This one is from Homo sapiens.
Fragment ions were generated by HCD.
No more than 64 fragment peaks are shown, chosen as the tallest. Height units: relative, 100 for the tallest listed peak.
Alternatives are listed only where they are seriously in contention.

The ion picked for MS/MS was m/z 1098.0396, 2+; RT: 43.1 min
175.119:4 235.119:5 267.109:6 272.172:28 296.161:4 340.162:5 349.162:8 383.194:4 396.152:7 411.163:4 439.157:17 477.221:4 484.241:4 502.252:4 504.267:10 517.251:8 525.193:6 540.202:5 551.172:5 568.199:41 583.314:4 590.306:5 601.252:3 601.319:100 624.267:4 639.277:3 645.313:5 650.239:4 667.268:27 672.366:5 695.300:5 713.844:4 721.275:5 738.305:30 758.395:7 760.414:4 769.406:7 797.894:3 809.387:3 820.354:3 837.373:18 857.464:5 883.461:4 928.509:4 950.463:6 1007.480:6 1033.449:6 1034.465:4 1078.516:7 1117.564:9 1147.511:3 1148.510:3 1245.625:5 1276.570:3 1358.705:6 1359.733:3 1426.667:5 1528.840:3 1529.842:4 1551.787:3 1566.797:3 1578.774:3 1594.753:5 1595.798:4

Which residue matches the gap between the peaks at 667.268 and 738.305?
Difference 71.037, in line with alanine (A) (residue mass 71.037).

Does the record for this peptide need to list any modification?
Yes, specifically carbamylation on the N-terminus.

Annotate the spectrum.
  504.267 y5
  601.319 y6 +P
  769.406 y8 +PA
  883.461 y9 +N
  1117.564 y11 +PH
  1245.625 y13 +GA
  1358.705 y14 +L
  439.157 b3 +(+43.01)-EEH
  568.199 b4 +E
  667.268 b5 +V
  738.305 b6 +A
  837.373 b7 +V
  950.463 b8 +L
  1007.480 b9 +G
  1078.516 b10 +A
  1426.667 b13 +PHN
  713.844 b13²⁺
  1594.753 b15 +PA
  583.314 y6-H2O
  411.163 a3
  540.202 a4
  639.277 a5
  235.119 PH internal
  267.109 EH internal
  296.161 PPT internal
  349.162 PHN internal
  383.194 PPTS internal
  396.152 EHE internal
  484.241 PPTST internal
  517.251 PHNPA internal

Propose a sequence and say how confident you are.
(+43.01)-EEHEVAVLGAPHNPAPPTSTV [very strong]

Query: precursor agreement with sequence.
With a calculated m/z of 1098.0400, the error comes to -0.4 ppm.

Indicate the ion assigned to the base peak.
The peak at m/z 601.319 is assigned to y6, which represents the last 6 residues (PPTSTV), charge 1+.